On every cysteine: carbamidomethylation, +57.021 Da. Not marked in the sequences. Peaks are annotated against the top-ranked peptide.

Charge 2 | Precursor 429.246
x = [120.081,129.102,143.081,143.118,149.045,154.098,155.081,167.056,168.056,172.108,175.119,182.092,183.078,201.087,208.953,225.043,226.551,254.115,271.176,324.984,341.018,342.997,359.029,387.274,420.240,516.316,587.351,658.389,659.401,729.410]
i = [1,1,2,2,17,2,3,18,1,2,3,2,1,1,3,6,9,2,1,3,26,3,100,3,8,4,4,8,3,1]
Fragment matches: 172.11 is a2, 175.12 is y1, 182.09 is b2-H2O, 183.08 is b2-NH3, 254.12 is b3-NH3, 271.18 is y2-NH3, 387.27 is y3, 420.24 is p-H2O(2+), 516.32 is y4, 587.35 is y5, 658.39 is y6
Possible sequences:
  QAAAEVLR, 0.99
PTMs: none
Formula: C36H64N12O12
Monoisotopic mass: 856.4767 Da
Backbone bonds with an ion: 5 of 7
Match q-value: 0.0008
Measured neutral mass: 856.477 Da
Order taken from the database: Q1-A2, V6-L7

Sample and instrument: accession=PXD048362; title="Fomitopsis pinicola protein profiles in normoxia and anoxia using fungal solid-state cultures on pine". Sample origin: Fomitopsis pinicola. Proteins were subjected to digestion with trypsin. The instrument used was Orbitrap Exploris 480.